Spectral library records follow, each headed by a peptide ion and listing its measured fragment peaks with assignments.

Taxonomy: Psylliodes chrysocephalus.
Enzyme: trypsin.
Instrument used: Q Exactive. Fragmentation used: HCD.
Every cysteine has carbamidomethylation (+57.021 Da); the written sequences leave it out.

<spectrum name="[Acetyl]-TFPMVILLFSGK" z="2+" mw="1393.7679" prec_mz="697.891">
<mass_to_charge>101.071 104.054 107.064 111.471 116.392 120.081 124.679 129.103 130.086 136.076 147.113 153.102 159.092 168.850 173.129 173.195 173.520 175.119 186.124 201.105 201.123 204.134 217.134 227.174 229.100 243.132 245.128 272.172 273.123 273.462 291.165 305.102 312.156 328.167 370.162 388.184 403.198 438.233 441.253 457.279 519.224 537.727 551.317 552.828 611.263 618.291 626.360 661.817 664.402 667.417 675.315 675.818 731.379 743.422 777.486 856.500 876.555 971.525 1007.595 1104.645 1166.764</mass_to_charge>
<height>22 32 19 19 19 1000 20 39 32 75 44 177 35 21 36 27 22 27 25 257 29 82 37 24 360 41 42 34 171 20 207 98 85 252 33 139 47 194 122 23 20 22 132 417 116 30 83 29 216 77 137 150 24 36 320 24 345 29 203 288 28</height>
<annotation>"" "imm. M" "" "" "" "imm. F" "" "y1-18" "y1-17" "" "y1" "" "" "" "" "" "" "" "y2-18" "internal-PM-28" "" "y2" "internal-FP-28" "internal-IL" "internal-PM" "" "internal-FP" "" "b2-18" "" "y3" "" "" "internal-PMV" "" "b3" "" "y4" "internal-PMVI" "" "b4" "" "y5" "y10^2" "" "b5" "y11^2" "" "y6" "internal-PMVILL" "" "" "b6" "" "y7" "" "y8" "" "y9" "y10" ""</annotation>
</spectrum>
Estimated confidence: 99%

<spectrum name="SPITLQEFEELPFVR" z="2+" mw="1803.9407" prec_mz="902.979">
<mass_to_charge>129.103 130.087 131.118 136.076 147.113 157.097 159.092 169.097 169.134 171.113 173.128 175.119 183.149 185.092 186.124 187.108 187.144 197.129 199.180 201.124 207.112 211.144 215.139 217.135 227.176 235.108 242.150 260.196 268.165 270.181 277.117 277.155 280.166 282.181 293.114 294.181 297.155 298.177 300.193 312.192 314.207 333.192 341.221 346.138 364.149 381.213 385.283 396.223 399.224 414.273 454.302 484.316 494.298 501.280 509.200 512.311 517.318 518.310 527.215 527.359 529.333 567.389 595.272 612.302 622.289 624.331 631.394 638.322 639.385 640.291 640.375 760.439 769.408 816.428 842.479 875.776 889.479 894.468 956.519 979.491 1036.547 1050.487 1119.581 1126.576 1133.596 1147.566 1149.558 1165.587 1233.622 1239.665 1275.644 1276.625 1293.647 1300.170 1376.647 1393.656 1406.733 1506.744 1507.780 1620.875</mass_to_charge>
<height>210 101 101 231 165 350 156 106 117 89 169 325 202 482 82 127 160 91 195 269 156 160 189 96 143 307 220 83 101 167 90 117 242 681 109 250 96 383 246 153 116 199 101 83 505 657 104 90 624 262 175 146 372 87 129 208 162 897 247 148 83 120 94 116 97 91 346 90 377 96 102 285 143 104 493 116 399 89 341 84 693 242 202 105 88 108 158 757 222 110 118 293 1000 132 95 517 593 160 842 142</height>
<annotation>"" "" "" "" "" "a2" "" "" "" "" "" "y1" "internal-PI-28" "b2" "" "" "internal-IT-28" "internal-IT-18" "" "" "" "internal-PI" "internal-IT" "" "" "" "internal-LQ" "" "" "a3" "internal-EF" "" "b3-18" "" "" "internal-PIT-18" "" "b3" "" "internal-PIT" "" "" "" "" "" "b4-18" "" "" "b4" "" "" "a5" "b5-18" "y4-17" "" "b5" "" "y4" "" "" "" "" "" "" "" "" "y5" "y10-18^2" "" "" "" "y6" "b7" "" "" "" "y7" "prec-17^2" "" "" "y8" "" "" "" "" "" "" "y9" "" "" "y10-18" "y10-17" "y10" "" "" "" "y11" "" "y12" "y13"</annotation>
</spectrum>
Estimated confidence: 99%